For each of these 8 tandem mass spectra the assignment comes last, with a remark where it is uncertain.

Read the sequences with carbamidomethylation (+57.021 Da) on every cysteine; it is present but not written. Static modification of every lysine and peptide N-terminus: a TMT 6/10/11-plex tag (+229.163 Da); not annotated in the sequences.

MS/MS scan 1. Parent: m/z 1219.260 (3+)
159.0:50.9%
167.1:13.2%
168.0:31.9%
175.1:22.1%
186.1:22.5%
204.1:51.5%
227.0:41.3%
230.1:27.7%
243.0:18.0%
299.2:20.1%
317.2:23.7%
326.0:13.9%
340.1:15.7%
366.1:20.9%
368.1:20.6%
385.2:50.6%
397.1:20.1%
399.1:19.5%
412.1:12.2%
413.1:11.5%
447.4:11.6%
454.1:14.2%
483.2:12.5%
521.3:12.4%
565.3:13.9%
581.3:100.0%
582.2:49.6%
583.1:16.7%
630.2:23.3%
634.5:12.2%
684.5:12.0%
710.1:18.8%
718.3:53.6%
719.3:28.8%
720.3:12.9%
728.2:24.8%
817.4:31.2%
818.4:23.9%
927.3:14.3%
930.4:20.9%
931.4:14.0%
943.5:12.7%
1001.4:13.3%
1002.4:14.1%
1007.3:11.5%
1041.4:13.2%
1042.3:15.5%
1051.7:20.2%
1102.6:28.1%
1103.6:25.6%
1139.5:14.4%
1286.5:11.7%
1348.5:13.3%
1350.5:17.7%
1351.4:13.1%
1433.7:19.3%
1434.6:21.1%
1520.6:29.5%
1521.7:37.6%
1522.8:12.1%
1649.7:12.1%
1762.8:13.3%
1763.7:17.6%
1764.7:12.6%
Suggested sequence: S(ph)PSM(ox)PSLNQTWPELNQSSEDTAIVHPVPIR (good) or SPS(ph)M(ox)PSLNQTWPELNQSSEDTAIVHPVPIR (speculative)
Fragment ions for the leading candidate: 581.3 (y5), 718.3 (y6), 159.0 (imm. W), 385.2 (y3), 582.2 (y5 M+1), 817.4 (y7), 1520.6 (y14), 719.3 (y6 M+1), 1102.6 (y10), 728.2 (b4), 630.2 (b4-H3PO4), 175.1 (y1), 1434.6 (y13 M+1), 930.4 (y8), 368.1 (y3-NH3), 1051.7 (y19++), 397.1 (b1), 1433.7 (y13), 710.1 (b4-H2O), 1350.5 (b10-H2O), 1763.7 (b13-NH3), 1139.5 (b8), 927.3 (b7-H3PO4), 931.4 (y8 M+1), 1001.4 (y9), 1762.8 (y16), 1041.4 (b8-H3PO4), 1764.7 (b13-NH3 M+1), 483.2 (b3-H3PO4), 1007.3 (b7-H2O)

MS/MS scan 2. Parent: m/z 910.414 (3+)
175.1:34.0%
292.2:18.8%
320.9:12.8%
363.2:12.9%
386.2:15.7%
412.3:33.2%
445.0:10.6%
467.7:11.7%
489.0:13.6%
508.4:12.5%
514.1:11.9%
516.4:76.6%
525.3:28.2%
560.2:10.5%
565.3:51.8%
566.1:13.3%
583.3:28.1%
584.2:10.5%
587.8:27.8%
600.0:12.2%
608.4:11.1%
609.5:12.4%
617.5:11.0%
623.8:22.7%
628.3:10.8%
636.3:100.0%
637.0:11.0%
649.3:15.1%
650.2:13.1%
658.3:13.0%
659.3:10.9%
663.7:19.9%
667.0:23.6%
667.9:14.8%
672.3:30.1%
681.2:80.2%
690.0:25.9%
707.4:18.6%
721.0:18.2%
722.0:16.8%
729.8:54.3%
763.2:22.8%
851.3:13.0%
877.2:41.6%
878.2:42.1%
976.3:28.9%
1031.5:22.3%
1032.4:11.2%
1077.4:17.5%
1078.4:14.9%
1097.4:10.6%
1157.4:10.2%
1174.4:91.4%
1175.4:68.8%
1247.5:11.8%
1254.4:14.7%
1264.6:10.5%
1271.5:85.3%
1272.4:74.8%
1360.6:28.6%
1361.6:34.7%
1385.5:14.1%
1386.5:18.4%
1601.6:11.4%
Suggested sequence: RQS(ph)GLYDSQNPPTVNNCAQDR (tentative) or RQSGLYDS(ph)QNPPTVNNCAQDR (tentative)
Source protein: Formin-binding protein 1 (FNBP1, Q96RU3)
Protein positions: 495-515
Fragment ions for the leading candidate: 636.3 (y11++), 1174.4 (y10), 1271.5 (y11), 681.2 (b3), 516.4 (b7-H3PO4++), 1272.4 (y11 M+1), 1175.4 (y10 M+1), 729.8 (b10++), 565.3 (b7++), 878.2 (precursor-H3PO4+++), 877.2 (y7), 175.1 (y1), 976.3 (y8), 1360.6 (b10-H3PO4), 583.3 (b3-H3PO4), 587.8 (y10++), 763.2 (y6), 623.8 (b9-H3PO4++), 1031.5 (b7-H3PO4), 292.2 (b3-H3PO4++), 721.0 (b10-H2O++), 1077.4 (y9), 386.2 (b1), 649.3 (y5), 1078.4 (y9 M+1), 1254.4 (y11-NH3), 1385.5 (y12), 489.0 (y4 or y8++), 851.3 (b5), 320.9 (b4-H3PO4++), 1032.4 (b7-H3PO4 M+1), 560.2 (b8-H3PO4++), 584.2 (b3-H3PO4 M+1), 1157.4 (y10-NH3)

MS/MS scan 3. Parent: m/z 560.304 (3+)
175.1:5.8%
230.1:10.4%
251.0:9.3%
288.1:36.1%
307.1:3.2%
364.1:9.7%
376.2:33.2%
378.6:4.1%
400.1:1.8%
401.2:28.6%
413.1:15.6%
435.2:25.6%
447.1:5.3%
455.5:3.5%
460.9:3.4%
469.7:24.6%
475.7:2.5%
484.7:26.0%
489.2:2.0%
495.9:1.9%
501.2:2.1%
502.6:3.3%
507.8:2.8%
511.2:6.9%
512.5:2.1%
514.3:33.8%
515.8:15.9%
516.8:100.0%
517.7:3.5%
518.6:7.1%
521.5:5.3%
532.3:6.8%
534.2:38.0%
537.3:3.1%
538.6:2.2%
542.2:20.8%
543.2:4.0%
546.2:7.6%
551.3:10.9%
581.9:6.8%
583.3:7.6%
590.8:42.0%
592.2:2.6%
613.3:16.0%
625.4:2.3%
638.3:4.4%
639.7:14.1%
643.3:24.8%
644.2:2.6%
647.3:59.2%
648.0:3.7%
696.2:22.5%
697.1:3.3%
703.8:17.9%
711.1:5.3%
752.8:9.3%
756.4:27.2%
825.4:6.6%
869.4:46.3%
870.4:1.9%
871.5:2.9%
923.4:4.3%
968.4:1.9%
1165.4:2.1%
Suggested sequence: GLGSS(ph)PDLELLLR (tentative) or GLGS(ph)SPDLELLLR (tentative)
Source protein: Solute carrier family 35 member C2 (SLC35C2, Q9NQQ7)
Protein positions: 332-344
Fragment ions for the leading candidate: 647.3 (b11-H3PO4++), 590.8 (b10-H3PO4++), 534.2 (b9-H3PO4++), 288.1 (y2), 514.3 (y4), 401.2 (y3), 756.4 (y6), 484.7 (y8++), 643.3 (y5), 469.7 (b8-H3PO4++), 696.2 (b11++), 703.8 (b12-H3PO4++), 613.3 (b5-H3PO4), 413.1 (b7-H3PO4++), 639.7 (b10++), 752.8 (b12++), 583.3 (b9++), 518.6 (b8++), 825.4 (b7-H3PO4), 175.1 (y1), 711.1 (b5), 923.4 (b7), 648.0 (y12-H3PO4++), 871.5 (y7), 644.2 (y5 M+1), 475.7 (y8-H2O++), 625.4 (y5-H2O), 1165.4 (b9), 968.4 (y8), 400.1 (b2)

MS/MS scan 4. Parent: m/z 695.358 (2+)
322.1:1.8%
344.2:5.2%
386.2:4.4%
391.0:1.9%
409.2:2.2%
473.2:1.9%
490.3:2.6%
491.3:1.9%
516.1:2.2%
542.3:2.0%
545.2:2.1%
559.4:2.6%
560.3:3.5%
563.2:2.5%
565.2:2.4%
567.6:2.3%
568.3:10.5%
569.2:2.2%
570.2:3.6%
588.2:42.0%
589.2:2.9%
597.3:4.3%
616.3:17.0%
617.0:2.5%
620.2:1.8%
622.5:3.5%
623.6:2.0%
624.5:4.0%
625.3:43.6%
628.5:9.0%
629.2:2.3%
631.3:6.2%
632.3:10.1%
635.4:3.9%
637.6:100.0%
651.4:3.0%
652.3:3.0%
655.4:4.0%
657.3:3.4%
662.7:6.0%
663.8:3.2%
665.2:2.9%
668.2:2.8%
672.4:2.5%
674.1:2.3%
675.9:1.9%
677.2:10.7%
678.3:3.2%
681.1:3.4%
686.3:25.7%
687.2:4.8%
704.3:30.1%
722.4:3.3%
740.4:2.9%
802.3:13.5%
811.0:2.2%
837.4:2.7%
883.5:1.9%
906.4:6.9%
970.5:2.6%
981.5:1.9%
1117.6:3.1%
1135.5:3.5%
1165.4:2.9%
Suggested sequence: RSDS(ph)LLSFR (fair) or RS(ph)DSLLSFR (speculative)
Source protein: Cdc42 effector protein 1 (CDC42EP1, Q00587)
Protein positions: 189-197
Fragment ions for the leading candidate: 588.2 (b3), 704.3 (y6-H3PO4), 686.3 (precursor-H2O++), 802.3 (y6), 906.4 (y8-H3PO4), 386.2 (b1), 635.4 (y5), 570.2 (b3-H2O), 560.3 (a3), 657.3 (b4-H3PO4), 1117.6 (b8-H3PO4), 589.2 (b3 M+1), 970.5 (b7-H3PO4), 409.2 (y3), 981.5 (b6), 473.2 (b2), 883.5 (b6-H3PO4), 322.1 (y2)

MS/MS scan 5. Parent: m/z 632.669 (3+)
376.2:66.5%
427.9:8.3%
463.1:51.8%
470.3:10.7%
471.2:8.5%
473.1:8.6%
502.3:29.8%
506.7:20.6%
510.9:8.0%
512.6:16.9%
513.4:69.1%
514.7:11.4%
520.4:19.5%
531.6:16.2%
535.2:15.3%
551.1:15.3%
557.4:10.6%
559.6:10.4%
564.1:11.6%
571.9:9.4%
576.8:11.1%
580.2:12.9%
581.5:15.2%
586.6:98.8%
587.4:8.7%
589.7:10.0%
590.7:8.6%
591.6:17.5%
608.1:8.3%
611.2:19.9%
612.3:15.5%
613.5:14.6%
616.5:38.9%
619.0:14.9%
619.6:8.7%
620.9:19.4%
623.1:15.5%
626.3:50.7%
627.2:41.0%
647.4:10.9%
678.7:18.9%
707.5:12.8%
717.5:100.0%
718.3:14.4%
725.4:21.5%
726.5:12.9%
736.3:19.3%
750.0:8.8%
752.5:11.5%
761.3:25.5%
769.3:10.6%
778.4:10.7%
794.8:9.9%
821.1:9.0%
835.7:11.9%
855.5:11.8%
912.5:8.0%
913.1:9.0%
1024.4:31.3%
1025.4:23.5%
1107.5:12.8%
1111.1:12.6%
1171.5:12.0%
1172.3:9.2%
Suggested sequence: VS(ph)VDSNLFVYSK (fair) or VSVDS(ph)NLFVYSK (speculative)
Source protein: DmX-like protein 2 (DMXL2, Q8TDJ6)
Protein positions: 1139-1150
Fragment ions for the leading candidate: 717.5 (b10++), 586.6 (b8++ or b9-H3PO4++), 376.2 (y1), 463.1 (y2), 626.3 (y3), 1024.4 (b7), 1025.4 (b7 M+1), 725.4 (y4), 726.5 (y4 M+1), 1171.5 (b8), 855.5 (y5-NH3), 769.3 (a5), 1172.3 (b8 M+1)

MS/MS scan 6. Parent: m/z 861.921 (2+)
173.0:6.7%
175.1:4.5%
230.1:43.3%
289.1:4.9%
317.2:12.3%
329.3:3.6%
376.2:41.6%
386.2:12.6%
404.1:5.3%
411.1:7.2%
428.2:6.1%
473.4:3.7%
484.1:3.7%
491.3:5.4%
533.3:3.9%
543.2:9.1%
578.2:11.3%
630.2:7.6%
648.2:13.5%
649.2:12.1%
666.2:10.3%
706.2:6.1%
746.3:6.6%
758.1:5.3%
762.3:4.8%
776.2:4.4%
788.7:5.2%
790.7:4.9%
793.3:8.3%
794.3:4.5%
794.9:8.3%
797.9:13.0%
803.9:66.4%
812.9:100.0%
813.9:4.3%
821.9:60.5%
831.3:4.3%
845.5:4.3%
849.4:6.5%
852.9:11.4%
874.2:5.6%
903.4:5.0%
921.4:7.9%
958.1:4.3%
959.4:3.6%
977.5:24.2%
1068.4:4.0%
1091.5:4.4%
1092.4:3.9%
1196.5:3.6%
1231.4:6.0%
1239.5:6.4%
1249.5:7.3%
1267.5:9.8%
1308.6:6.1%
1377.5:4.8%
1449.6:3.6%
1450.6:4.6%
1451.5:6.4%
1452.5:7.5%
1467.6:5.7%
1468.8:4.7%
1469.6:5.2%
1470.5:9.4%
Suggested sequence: SS(ph)FDGASLASDK (good)
Source protein: GRAM domain-containing protein 2B (GRAMD2B, Q96HH9)
Protein positions: 71-82
Fragment ions: 812.9 (precursor-H3PO4++), 376.2 (y1), 977.5 (y8), 648.2 (b4-H3PO4), 386.2 (b2-H3PO4), 317.2 (b1), 852.9 (precursor-H2O++), 578.2 (y3), 1249.5 (b11-H3PO4), 746.3 (b4), 849.4 (y6), 1239.5 (y10), 1308.6 (y11-H3PO4), 874.2 (b6), 491.3 (y2), 903.4 (y7-NH3), 289.1 (a1), 762.3 (y5), 776.2 (b6-H3PO4), 533.3 (b3-H3PO4), 484.1 (b2), 959.4 (y8-H2O)

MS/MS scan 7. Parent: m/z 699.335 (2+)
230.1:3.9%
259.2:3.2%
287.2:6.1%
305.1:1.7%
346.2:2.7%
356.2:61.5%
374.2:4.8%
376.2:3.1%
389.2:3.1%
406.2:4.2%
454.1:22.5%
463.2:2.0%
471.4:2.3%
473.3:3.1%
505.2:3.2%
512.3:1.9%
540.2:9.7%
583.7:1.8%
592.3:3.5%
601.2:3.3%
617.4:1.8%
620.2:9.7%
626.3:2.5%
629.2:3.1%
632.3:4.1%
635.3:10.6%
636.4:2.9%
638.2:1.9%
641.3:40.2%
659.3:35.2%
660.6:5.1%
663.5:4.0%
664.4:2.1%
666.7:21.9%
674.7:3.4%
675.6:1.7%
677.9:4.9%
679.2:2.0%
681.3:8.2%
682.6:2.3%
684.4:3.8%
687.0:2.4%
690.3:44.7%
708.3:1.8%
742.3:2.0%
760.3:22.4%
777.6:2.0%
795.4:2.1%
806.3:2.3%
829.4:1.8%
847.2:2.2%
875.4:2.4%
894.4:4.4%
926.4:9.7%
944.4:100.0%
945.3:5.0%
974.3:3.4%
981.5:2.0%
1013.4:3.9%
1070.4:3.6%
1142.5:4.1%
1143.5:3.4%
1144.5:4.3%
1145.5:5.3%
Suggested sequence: GS(ph)PSPASVSSGR (firm)
Source protein: Serine/threonine-protein kinase A-Raf (ARAF, P10398)
Protein positions: 256-267
Fragment ions: 944.4 (y10), 356.2 (b2-H3PO4), 690.3 (precursor-H2O++), 454.1 (b2), 760.3 (y8), 540.2 (b4-H3PO4), 620.2 (b4-H2O), 926.4 (y10-H2O), 287.2 (b1), 945.3 (y10 M+1), 894.4 (b8-H3PO4), 406.2 (y4), 1013.4 (y11-H3PO4), 592.3 (y6), 259.2 (a1), 505.2 (y5), 389.2 (y4-NH3), 875.4 (b7-H2O), 806.3 (b6), 795.4 (b7-H3PO4), 981.5 (b9-H3PO4), 829.4 (y9-H2O), 708.3 (b6-H3PO4)

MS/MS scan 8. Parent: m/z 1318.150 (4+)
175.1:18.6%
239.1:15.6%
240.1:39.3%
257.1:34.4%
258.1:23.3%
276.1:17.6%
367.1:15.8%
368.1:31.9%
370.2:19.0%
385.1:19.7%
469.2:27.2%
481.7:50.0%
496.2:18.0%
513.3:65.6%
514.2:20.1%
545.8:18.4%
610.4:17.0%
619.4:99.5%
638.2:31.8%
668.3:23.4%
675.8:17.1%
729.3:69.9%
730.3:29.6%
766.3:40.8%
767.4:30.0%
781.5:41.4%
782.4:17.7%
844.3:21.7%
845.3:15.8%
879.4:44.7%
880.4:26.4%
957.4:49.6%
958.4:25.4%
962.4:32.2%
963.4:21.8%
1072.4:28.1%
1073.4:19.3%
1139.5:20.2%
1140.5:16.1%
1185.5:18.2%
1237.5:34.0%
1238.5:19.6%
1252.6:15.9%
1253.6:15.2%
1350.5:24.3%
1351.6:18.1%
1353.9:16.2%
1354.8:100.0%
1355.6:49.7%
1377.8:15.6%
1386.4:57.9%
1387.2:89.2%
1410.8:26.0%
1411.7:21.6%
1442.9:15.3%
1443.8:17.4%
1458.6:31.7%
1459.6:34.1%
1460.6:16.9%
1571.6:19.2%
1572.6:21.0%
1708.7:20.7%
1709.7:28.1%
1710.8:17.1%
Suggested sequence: unidentified

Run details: The sample comes from Homo sapiens. The study asks how the liver proteome and phosphoproteome change when chronic hepatitis C is treated with direct-acting antivirals. Paired liver biopsies from 8 patients, taken before and immediately after treatment, were TMT-labelled and analysed for global proteins and phosphopeptides. Spectra were acquired on Orbitrap Fusion. Fragments were measured at unit resolution, so match them within 0.5 m/z.